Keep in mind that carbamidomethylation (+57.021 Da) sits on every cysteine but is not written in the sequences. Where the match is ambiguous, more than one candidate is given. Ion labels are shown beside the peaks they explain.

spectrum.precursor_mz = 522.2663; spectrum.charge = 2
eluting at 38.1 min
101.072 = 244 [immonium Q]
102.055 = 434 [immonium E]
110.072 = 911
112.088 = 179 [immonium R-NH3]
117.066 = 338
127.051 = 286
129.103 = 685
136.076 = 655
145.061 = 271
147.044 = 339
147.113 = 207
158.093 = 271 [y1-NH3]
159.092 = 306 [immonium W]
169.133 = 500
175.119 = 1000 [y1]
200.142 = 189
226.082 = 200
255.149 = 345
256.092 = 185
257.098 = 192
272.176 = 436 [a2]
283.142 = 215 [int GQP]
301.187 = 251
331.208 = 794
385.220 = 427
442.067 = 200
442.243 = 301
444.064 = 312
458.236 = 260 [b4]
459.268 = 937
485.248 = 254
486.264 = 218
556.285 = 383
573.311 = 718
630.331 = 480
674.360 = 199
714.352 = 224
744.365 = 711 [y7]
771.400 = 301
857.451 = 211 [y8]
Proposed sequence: WLTGQPGER (prob. 98%)
Elemental formula: C46H70N14O14; Explained intensity: 27%; Cleavages seen: 4 of 8; Observed mass: 1042.518 Da; Order not shown by the fragments: T3-G4, Q5-E8

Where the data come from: Digested with trypsin. These are HCD spectra acquired on Q Exactive HF.